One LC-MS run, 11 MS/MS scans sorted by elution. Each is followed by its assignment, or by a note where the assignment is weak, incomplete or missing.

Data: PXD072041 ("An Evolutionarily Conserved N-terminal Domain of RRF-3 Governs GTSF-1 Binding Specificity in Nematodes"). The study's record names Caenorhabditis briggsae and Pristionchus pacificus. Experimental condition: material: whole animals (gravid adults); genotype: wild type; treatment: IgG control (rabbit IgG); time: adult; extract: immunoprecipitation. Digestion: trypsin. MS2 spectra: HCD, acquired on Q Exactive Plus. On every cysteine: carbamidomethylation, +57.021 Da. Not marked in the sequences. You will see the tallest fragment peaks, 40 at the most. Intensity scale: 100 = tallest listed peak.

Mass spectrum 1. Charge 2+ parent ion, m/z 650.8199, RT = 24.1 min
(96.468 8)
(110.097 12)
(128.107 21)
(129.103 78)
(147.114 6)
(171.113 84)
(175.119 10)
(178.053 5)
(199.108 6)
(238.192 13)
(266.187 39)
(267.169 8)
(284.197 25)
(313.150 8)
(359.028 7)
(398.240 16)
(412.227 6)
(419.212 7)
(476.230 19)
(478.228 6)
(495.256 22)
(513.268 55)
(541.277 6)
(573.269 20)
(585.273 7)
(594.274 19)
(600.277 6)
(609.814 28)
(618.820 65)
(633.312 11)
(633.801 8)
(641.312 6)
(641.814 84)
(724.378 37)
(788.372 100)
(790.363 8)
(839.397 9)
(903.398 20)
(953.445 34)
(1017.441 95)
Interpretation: [+42.0106]-LKNDPSQGPM[+15.9949]R - low; else [+42.0106]-LKNDPSQGP[+15.9949]MR - very low
Positional isomers that this scan does not fully resolve.
Protein's organism: Pristionchus pacificus; Precursor neutral mass: 1299.625 Da
Fragment assignments for the first candidate: 175.119 = y1, 419.212 = y3, 476.230 = y4, 788.372 = y7, 903.398 = y8, 1017.441 = y9, 573.269 = y10^2+, 284.197 = b2, 398.240 = b3, 513.268 = b4, 724.378 = y7-CH4SO, 839.397 = y8-CH4SO, 953.445 = y9-CH4SO, 541.277 = y10-CH4SO^2+, 266.187 = b2-H2O, 267.169 = b2-NH3, 495.256 = b4-H2O, 128.107 = a1, 618.820 = precursor-CH4SO^2+, 641.814 = precursor-H2O^2+, 313.150 = int PSQ

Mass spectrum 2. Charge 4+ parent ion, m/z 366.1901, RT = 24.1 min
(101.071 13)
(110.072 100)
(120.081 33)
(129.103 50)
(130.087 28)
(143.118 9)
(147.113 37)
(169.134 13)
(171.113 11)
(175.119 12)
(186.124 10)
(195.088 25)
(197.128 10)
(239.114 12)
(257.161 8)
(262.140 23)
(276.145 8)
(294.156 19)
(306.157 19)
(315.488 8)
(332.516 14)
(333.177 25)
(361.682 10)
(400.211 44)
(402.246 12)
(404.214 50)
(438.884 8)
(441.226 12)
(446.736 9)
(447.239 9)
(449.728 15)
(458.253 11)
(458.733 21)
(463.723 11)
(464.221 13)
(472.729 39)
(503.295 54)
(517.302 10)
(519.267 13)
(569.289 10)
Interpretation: HGVFQHTHIAADK picked at isotope +1 - very high
Theoretical neutral mass: 1459.7320 Da; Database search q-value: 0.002; Protein's organism: Pristionchus pacificus; Precursor neutral mass: 1460.731 Da (M+1 peak)
Fragment assignments: 147.113 = y1, 262.140 = y2, 333.177 = y3, 404.214 = y4, 517.302 = y5, 446.736 = y8^2+, 195.088 = b2, 294.156 = b3, 441.226 = b4, 569.289 = b5, 472.729 = b8^2+, 315.488 = b8^3+, 438.884 = b12^3+, 129.103 = y1-H2O, 130.087 = y1-NH3, 276.145 = b3-H2O, 463.723 = b8-H2O^2+, 464.221 = b8-NH3^2+, 361.682 = precursor-NH3^4+, 239.114 = int HT, 101.071 = immonium Q, 110.072 = immonium H, 120.081 = immonium F, 447.239 = y8^2+ M+1

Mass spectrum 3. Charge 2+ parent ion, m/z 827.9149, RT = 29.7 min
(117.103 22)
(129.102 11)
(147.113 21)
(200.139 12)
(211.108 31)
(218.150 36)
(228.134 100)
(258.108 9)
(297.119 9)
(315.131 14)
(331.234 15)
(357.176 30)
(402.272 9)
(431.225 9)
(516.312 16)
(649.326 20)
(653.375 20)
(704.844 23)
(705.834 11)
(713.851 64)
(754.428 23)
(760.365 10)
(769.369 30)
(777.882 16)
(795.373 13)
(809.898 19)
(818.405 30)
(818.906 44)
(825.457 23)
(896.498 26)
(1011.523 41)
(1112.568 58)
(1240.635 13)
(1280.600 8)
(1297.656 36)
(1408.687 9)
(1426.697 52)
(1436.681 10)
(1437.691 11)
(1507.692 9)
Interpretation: VQEGQTDAATHNALAK picked at isotope +1 - very high
Theoretical neutral mass: 1652.8118 Da; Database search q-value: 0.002; Protein's organism: Pristionchus pacificus; Precursor neutral mass: 1653.815 Da (M+1 peak)
Fragment assignments: 147.113 = y1, 218.150 = y2, 331.234 = y3, 402.272 = y4, 516.312 = y5, 653.375 = y6, 754.428 = y7, 825.457 = y8, 896.498 = y9, 1011.523 = y10, 1112.568 = y11, 1240.635 = y12, 1297.656 = y13, 649.326 = y13^2+, 1426.697 = y14, 713.851 = y14^2+, 777.882 = y15^2+, 228.134 = b2, 357.176 = b3, 1436.681 = b14, 129.102 = y1-H2O, 1408.687 = y14-H2O, 704.844 = y14-H2O^2+, 769.369 = y15-NH3^2+, 211.108 = b2-NH3, 200.139 = a2, 818.405 = precursor-H2O^2+, 818.906 = precursor-NH3^2+, 258.108 = int QE, 297.119 = int QEG-H2O, 315.131 = int QEG, 1437.691 = b14 M+1

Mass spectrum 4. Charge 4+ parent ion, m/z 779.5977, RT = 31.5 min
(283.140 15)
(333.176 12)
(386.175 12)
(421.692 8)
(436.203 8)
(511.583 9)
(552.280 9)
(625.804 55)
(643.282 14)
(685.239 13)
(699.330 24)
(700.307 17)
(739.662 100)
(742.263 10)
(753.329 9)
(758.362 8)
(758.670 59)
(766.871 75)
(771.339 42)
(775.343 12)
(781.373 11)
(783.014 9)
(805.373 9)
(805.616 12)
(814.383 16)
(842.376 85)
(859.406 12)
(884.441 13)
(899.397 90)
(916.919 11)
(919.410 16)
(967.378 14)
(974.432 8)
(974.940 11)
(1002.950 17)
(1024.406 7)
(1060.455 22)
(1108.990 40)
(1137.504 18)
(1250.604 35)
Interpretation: GDRGEQGAAGPN[+0.9840]GDDGQPGQPGPDGKPGPDGEK - very high
Theoretical neutral mass: 3114.3511 Da; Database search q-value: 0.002; Protein's organism: Pristionchus pacificus; Precursor neutral mass: 3114.362 Da
Fragment assignments: 333.176 = y3, 699.330 = y7, 884.441 = y9, 1250.604 = y13, 625.804 = y13^2+, 766.871 = y16^2+, 511.583 = y16^3+, 859.406 = y18^2+, 916.919 = y19^2+, 974.432 = y20^2+, 1002.950 = y21^2+, 1060.455 = y22^2+, 1108.990 = y23^2+, 739.662 = y23^3+, 1137.504 = y24^2+, 758.670 = y24^3+, 386.175 = b4, 643.282 = b6, 700.307 = b7, 771.339 = b8, 842.376 = b9, 421.692 = b9^2+, 899.397 = b10, 758.362 = y16-NH3^2+, 753.329 = b8-H2O, 814.383 = a9, 775.343 = precursor-NH3^4+, 283.140 = int GQP, 552.280 = int PGPDGK, 974.940 = y20^2+ M+1

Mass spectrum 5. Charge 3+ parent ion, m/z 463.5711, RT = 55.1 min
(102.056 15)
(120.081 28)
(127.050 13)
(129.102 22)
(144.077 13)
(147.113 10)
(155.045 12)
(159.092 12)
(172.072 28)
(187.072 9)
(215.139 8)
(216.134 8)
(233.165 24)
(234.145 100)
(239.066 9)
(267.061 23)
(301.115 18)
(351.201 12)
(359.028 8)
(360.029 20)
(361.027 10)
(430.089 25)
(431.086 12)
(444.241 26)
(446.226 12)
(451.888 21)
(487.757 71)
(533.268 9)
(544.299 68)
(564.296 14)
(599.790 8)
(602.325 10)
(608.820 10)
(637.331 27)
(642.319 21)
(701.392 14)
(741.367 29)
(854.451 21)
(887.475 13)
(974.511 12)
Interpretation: NGELSWVRPDSK picked at isotope +1 - very high
Theoretical neutral mass: 1386.6892 Da; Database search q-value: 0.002; Protein's organism: Pristionchus pacificus; Precursor neutral mass: 1387.691 Da (M+1 peak)
Fragment assignments: 147.113 = y1, 234.145 = y2, 446.226 = y4, 602.325 = y5, 701.392 = y6, 351.201 = y6^2+, 887.475 = y7, 444.241 = y7^2+, 974.511 = y8, 487.757 = y8^2+, 544.299 = y9^2+, 608.820 = y10^2+, 637.331 = y11^2+, 172.072 = b2, 301.115 = b3, 129.102 = y1-H2O, 216.134 = y2-H2O, 155.045 = b2-NH3, 144.077 = a2, 187.072 = int GE, 102.056 = immonium E, 159.092 = immonium W

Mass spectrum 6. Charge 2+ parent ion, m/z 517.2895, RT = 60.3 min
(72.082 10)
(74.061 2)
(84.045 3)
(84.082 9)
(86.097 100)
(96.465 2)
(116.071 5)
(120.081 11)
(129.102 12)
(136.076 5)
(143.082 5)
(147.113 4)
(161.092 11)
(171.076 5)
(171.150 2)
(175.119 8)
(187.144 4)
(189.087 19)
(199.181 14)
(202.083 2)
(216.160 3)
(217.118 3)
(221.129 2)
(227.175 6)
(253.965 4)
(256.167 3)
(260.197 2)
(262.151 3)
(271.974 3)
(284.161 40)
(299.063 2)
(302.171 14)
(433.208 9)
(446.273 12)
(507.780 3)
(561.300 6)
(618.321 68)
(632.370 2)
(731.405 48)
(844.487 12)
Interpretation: STIIGDAISR picked at isotope +1 - very high
Theoretical neutral mass: 1031.5611 Da; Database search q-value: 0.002; Protein's organism: Pristionchus pacificus; Precursor neutral mass: 1032.564 Da (M+1 peak)
Fragment assignments: 175.119 = y1, 262.151 = y2, 446.273 = y4, 561.300 = y5, 618.321 = y6, 731.405 = y7, 844.487 = y8, 189.087 = b2, 302.171 = b3, 171.076 = b2-H2O, 284.161 = b3-H2O, 161.092 = a2, 507.780 = precursor-H2O^2+, 199.181 = int II-CO, 227.175 = int II, 74.061 = immonium T, 86.097 = immonium L/I

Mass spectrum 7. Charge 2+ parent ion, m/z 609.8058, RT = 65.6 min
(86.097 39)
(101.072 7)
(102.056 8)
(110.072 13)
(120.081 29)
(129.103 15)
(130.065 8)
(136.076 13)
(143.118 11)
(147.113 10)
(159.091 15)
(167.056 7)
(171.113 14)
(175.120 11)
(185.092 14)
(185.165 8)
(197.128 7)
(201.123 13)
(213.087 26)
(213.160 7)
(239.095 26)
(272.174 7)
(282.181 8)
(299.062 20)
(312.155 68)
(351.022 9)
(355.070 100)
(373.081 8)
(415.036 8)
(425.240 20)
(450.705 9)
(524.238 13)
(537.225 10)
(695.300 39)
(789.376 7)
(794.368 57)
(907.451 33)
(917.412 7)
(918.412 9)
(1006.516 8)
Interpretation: DPVIVSAGW[+31.9898]DK - high
Theoretical neutral mass: 1217.5928 Da; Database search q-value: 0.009; Precursor neutral mass: 1217.597 Da
Fragment assignments: 147.113 = y1, 537.225 = y4, 695.300 = y6, 794.368 = y7, 907.451 = y8, 1006.516 = y9, 213.087 = b2, 312.155 = b3, 425.240 = b4, 129.103 = y1-H2O, 185.092 = a2, 185.165 = int VI-CO, 197.128 = int PV, 213.160 = int VI, 86.097 = immonium L/I, 159.091 = immonium W

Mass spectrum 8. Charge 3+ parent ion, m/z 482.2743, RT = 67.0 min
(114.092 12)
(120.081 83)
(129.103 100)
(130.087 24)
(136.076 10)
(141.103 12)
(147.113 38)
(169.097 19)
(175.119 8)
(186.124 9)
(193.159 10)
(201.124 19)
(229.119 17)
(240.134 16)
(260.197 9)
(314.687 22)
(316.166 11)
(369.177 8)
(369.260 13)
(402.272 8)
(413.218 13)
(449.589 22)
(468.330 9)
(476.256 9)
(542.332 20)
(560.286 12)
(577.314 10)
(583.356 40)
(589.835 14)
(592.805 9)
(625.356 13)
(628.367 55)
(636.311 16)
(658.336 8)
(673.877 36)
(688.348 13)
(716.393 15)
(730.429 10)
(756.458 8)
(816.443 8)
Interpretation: PPAFFQKPEAALK picked at isotope +1 - very high
Theoretical neutral mass: 1442.7922 Da; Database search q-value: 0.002; Protein's organism: Pristionchus pacificus; Precursor neutral mass: 1443.801 Da (M+1 peak)
Fragment assignments: 147.113 = y1, 260.197 = y2, 402.272 = y4, 628.367 = y6, 314.687 = y6^2+, 756.458 = y7, 589.835 = y10^2+, 625.356 = y11^2+, 673.877 = y12^2+, 449.589 = y12^3+, 413.218 = b4, 560.286 = b5, 688.348 = b6, 816.443 = b7, 592.805 = b11^2+, 129.103 = y1-H2O, 130.087 = y1-NH3, 476.256 = precursor-NH3^3+, 141.103 = int PA-CO, 169.097 = int PA, 316.166 = int PAF, 369.177 = int PEAA, 120.081 = immonium F

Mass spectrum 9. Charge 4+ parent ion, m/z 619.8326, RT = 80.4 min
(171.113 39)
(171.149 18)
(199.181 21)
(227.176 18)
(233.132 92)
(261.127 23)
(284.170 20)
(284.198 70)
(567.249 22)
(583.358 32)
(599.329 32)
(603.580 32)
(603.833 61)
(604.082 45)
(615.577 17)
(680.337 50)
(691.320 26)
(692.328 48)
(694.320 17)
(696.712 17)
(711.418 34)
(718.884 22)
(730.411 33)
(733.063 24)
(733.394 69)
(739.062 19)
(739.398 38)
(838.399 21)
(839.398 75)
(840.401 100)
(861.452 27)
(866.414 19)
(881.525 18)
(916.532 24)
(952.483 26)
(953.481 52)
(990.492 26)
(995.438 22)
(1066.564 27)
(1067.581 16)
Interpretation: M[+15.9949]LQELDNLKEHLNGIQSVIHK picked at isotope +1 - moderate
Precursor neutral mass: 2475.301 Da (M+1 peak)
Fragment assignments: 284.170 = y2, 583.358 = y5, 711.418 = y6, 881.525 = y8, 739.062 = y19^3+, 261.127 = b2, 990.492 = b17^2+, 233.132 = a2, 603.580 = precursor-CH4SO^4+, 603.833 = precursor-CH4SO^4+ M+1, 604.082 = precursor-CH4SO^4+ M+2, 739.398 = y19^3+ M+1

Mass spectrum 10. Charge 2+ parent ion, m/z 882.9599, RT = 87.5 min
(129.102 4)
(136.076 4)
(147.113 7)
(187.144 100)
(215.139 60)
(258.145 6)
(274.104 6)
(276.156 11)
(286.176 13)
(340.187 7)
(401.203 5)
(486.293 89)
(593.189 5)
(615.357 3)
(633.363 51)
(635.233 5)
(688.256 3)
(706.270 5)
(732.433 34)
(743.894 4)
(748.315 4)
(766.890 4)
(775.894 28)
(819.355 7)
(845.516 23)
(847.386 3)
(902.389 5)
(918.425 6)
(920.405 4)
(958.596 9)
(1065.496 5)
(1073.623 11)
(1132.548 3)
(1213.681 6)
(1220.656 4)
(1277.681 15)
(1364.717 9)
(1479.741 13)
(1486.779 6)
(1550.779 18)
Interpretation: TIAN[+0.9840]SGM[+15.9949]DLIVFPLEK - very high
Theoretical neutral mass: 1763.9015 Da; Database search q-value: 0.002; Precursor neutral mass: 1763.905 Da
Fragment assignments: 147.113 = y1, 276.156 = y2, 486.293 = y4, 633.363 = y5, 732.433 = y6, 845.516 = y7, 958.596 = y8, 1073.623 = y9, 1220.656 = y10, 1277.681 = y11, 1364.717 = y12, 1479.741 = y13, 1550.779 = y14, 775.894 = y14^2+, 215.139 = b2, 286.176 = b3, 401.203 = b4, 920.405 = b9, 1132.548 = b11, 129.102 = y1-H2O, 258.145 = y2-H2O, 615.357 = y5-H2O, 1213.681 = y11-CH4SO, 1486.779 = y14-CH4SO, 743.894 = y14-CH4SO^2+, 766.890 = y14-H2O^2+, 902.389 = b9-H2O, 187.144 = a2, 274.104 = int AN[+0.9840]S, 340.187 = int PLE

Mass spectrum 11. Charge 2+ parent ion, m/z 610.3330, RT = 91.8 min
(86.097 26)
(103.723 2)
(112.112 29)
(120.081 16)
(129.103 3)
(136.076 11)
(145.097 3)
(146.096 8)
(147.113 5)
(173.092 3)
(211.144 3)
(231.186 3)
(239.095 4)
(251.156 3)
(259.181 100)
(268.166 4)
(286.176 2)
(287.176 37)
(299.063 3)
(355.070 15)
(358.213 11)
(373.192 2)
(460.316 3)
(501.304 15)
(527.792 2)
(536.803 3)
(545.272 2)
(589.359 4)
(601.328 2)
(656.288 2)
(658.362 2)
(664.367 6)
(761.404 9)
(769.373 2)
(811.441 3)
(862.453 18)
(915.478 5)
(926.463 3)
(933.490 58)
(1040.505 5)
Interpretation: [+26.0157]-FLATGDESLLK - low
Precursor neutral mass: 1218.651 Da
Fragment assignments: 147.113 = y1, 460.316 = y4, 589.359 = y5, 761.404 = y7, 862.453 = y8, 933.490 = y9, 287.176 = b2, 358.213 = b3, 129.103 = y1-H2O, 286.176 = y5-H2O^2+, 915.478 = y9-H2O, 146.096 = a1, 259.181 = a2, 601.328 = precursor-H2O^2+, 145.097 = int AT-CO, 173.092 = int AT, 86.097 = immonium L/I, 120.081 = immonium F